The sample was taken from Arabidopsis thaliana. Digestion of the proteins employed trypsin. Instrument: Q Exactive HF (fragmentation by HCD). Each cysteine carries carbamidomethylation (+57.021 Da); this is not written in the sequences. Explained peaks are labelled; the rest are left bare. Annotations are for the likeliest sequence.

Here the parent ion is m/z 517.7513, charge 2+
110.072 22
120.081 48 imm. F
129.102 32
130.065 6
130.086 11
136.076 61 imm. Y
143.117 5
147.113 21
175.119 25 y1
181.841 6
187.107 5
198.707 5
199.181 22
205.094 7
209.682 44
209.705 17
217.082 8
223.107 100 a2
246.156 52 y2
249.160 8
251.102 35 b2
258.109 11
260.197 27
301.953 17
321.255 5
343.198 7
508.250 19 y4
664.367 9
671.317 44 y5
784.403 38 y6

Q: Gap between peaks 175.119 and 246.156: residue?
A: The spacing comes out at 71.037. That corresponds to alanine (A), residue mass 71.037.

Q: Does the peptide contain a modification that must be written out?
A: No, there is none to report.

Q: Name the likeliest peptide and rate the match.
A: SYLYFDAR [99%]